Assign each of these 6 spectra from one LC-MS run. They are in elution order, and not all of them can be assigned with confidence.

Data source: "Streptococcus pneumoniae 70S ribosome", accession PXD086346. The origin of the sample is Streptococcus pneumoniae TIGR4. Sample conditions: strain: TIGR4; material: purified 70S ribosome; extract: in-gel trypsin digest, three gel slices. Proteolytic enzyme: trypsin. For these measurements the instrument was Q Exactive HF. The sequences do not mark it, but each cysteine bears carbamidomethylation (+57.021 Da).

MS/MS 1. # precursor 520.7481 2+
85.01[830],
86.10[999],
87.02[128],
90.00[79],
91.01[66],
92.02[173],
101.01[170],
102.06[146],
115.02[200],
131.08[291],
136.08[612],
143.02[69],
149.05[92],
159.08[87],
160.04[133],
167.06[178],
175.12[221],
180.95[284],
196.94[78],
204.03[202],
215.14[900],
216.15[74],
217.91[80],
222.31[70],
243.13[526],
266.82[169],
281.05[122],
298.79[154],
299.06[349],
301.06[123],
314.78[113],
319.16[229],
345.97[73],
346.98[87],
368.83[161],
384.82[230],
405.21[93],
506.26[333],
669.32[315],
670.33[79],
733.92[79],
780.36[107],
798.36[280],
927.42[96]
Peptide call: LEEYTTER (prob. 0.99)
Error: -0.5 ppm
Intensity explained: 47%
Order not fixed by the main ion series: T6-E7
Annotation:
86.10 → imm(L/I)
215.14 → a2+
136.08 → imm(Y)
243.13 → b2+
506.26 → y4+
669.32 → y5+
798.36 → y6+
175.12 → y1+
102.06 → imm(E)
780.36 → y6-H2O+
927.42 → y7+
405.21 → y3+

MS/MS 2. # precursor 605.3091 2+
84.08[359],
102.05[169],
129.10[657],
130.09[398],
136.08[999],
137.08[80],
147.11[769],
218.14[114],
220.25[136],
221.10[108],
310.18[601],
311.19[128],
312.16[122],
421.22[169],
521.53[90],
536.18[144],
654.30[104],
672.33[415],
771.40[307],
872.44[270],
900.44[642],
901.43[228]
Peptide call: ELRGSEVEYK (prob. 0.90)
Error: -0.1 ppm
Intensity explained: 81%
Order not fixed by the main ion series: E1-E6
Annotation:
136.08 → imm(Y)
147.11 → y1+
129.10 → y1-H2O+
900.44 → b8+
310.18 → y2+
672.33 → b6+
130.09 → y1-NH3+
84.08 → imm(K-NH3)
771.40 → b7+
872.44 → a8+
102.05 → a1+
137.08 → imm(Y) isotope

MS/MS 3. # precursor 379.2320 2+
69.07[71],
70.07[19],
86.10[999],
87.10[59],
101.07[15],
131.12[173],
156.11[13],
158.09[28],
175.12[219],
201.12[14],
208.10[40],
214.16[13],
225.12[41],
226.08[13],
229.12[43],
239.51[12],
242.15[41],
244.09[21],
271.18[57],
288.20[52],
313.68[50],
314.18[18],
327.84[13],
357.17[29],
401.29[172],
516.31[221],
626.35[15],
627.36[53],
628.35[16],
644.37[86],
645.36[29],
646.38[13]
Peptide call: GIADLIR (prob. 0.85); else something unlisted (prob. 0.15)
Error: +0.1 ppm
Intensity explained: 71%
Order not fixed by the main ion series: G1-A3
Annotation:
86.10 → imm(L/I)
516.31 → y4+
175.12 → y1+
401.29 → y3+
271.18 → y2-NH3+
288.20 → y2+
229.12 → int DL
242.15 → b3+
357.17 → b4+
158.09 → y1-NH3+
201.12 → int DL-CO
214.16 → a3+

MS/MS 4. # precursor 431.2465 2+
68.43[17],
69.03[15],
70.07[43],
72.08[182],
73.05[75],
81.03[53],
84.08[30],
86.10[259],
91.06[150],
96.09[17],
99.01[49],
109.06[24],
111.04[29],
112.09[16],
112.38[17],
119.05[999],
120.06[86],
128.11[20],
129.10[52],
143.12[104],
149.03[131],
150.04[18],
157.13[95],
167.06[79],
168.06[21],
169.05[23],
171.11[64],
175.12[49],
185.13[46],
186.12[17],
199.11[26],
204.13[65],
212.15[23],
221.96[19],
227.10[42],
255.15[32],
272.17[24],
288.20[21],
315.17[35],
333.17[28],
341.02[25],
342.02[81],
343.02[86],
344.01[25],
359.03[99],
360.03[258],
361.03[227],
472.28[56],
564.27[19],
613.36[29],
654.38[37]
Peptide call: IALEM(+15.99)LR (prob. 0.90)
Error: -0.6 ppm
Intensity explained: 12%
Order not fixed by the main ion series: I1-A2, E4-M5
Annotation:
86.10 → imm(L/I)
157.13 → a2+
175.12 → y1+
185.13 → b2+
288.20 → y2+
564.27 → y4+

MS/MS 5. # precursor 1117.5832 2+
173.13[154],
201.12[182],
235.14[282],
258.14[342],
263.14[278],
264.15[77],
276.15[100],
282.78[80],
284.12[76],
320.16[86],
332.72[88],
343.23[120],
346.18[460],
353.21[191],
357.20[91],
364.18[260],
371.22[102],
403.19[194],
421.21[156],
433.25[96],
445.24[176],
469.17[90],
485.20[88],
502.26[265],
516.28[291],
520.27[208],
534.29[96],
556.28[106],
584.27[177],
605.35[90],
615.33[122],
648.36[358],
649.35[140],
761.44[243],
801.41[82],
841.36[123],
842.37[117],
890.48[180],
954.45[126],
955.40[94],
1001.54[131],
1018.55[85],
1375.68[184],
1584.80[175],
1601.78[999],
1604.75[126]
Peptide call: YVTVGIPEGSNVQEIGTTLEK (prob. 0.99)
Error: +1.8 ppm
Intensity explained: 66%
Order not fixed by the main ion series: Y1-V2, V4-G5, P7-E8, G9-V12, G16-L19, E20-K21
Annotation:
1601.78 → y15+
346.18 → b3-H2O+
648.36 → y6+
258.14 → y2-H2O+
235.14 → a2+
263.14 → b2+
502.26 → b5-H2O+
364.18 → b3+
761.44 → y7+
520.27 → b5+
1375.68 → y13+
201.12 → int VT
890.48 → y8+
584.27 → int PEGSNV
445.24 → b4-H2O+
1584.80 → y15-NH3+
173.13 → int VT-CO
371.22 → y3-H2O+
276.15 → y2+
485.20 → int PEGSN
1018.55 → y9+
801.41 → y15++
284.12 → int PEG

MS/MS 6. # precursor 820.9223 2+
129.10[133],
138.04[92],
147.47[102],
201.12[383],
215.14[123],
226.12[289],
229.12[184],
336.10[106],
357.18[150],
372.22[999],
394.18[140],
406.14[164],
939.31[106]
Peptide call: DLQFM(+15.99)VFSATIPQK (prob. 0.60); else something unlisted (prob. 0.40)
Annotation:
372.22 → y3+
201.12 → a2+
226.12 → int PQ
229.12 → b2+
357.18 → b3+
394.18 → int FM(+15.99)V
129.10 → y1-H2O+
215.14 → int TI